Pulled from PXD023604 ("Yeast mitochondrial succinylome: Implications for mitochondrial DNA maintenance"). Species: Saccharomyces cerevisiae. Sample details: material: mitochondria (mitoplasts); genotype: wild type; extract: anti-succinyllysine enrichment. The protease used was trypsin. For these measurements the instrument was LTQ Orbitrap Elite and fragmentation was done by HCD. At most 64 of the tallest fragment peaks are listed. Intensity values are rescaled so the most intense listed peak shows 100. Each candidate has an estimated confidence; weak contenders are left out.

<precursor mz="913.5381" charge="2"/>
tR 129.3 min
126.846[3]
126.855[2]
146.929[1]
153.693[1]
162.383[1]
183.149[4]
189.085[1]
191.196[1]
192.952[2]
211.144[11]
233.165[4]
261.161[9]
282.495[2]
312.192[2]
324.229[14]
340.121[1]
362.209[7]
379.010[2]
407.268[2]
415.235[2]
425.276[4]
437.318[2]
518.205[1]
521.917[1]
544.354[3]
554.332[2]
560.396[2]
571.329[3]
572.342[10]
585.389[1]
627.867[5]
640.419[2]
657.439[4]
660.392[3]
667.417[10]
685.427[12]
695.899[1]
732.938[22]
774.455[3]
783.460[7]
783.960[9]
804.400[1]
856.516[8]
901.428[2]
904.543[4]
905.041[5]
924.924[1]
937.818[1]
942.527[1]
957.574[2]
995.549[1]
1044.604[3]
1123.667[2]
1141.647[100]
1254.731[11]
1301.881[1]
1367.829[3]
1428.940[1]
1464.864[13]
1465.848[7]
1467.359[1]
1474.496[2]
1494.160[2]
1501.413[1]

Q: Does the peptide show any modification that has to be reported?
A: No, nothing to report.

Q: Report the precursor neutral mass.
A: 1825.062 Da, the result of (m/z minus 1.00728) times 2.

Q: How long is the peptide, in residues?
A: A total of 17 residues.

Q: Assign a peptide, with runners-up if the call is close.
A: LFTPLLPSTPVGTIELK
Confidence in the match: very high, 99%

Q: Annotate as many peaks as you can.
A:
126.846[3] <unknown>
126.855[2] <unknown>
146.929[1] <unknown>
153.693[1] <unknown>
162.383[1] <unknown>
183.149[4] <int. PL-CO>
189.085[1] <int. ST>
191.196[1] <unknown>
192.952[2] <unknown>
211.144[11] <int. PL>
233.165[4] <a2>
261.161[9] <b2>
282.495[2] <unknown>
312.192[2] <int. TPL>
324.229[14] <int. PLL>
340.121[1] <unknown>
362.209[7] <b3>
379.010[2] <unknown>
407.268[2] <unknown>
415.235[2] <unknown>
425.276[4] <int. TPLL>
437.318[2] <unknown>
518.205[1] <unknown>
521.917[1] <unknown>
544.354[3] <unknown>
554.332[2] <b5-H2O>
560.396[2] <unknown>
571.329[3] <y11 2+>
572.342[10] <b5>
585.389[1] <unknown>
627.867[5] <y12 2+>
640.419[2] <unknown>
657.439[4] <unknown>
660.392[3] <y6>
667.417[10] <b6-H2O>
685.427[12] <b6>
695.899[1] <unknown>
732.938[22] <y14 2+>
774.455[3] <y15-H2O 2+>
783.460[7] <y15 2+>
783.960[9] <y15 2+ iso1>
804.400[1] <unknown>
856.516[8] <y8>
901.428[2] <unknown>
904.543[4] <precursor-H2O 2+>
905.041[5] <precursor-NH3 2+>
924.924[1] <unknown>
937.818[1] <unknown>
942.527[1] <unknown>
957.574[2] <y9>
995.549[1] <unknown>
1044.604[3] <y10>
1123.667[2] <unknown>
1141.647[100] <y11>
1254.731[11] <y12>
1301.881[1] <unknown>
1367.829[3] <y13>
1428.940[1] <unknown>
1464.864[13] <y14>
1465.848[7] <unknown>
1467.359[1] <unknown>
1474.496[2] <unknown>
1494.160[2] <unknown>
1501.413[1] <unknown>

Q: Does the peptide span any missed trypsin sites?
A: No, none.

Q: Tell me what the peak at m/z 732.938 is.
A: Ion: y14 2+. m/z: 732.938. Corresponds to the last 14 residues (PLLPSTPVGTIELK), charge 2+.

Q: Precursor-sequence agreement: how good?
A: m/z (calc) = 913.5373; error = +0.9 ppm.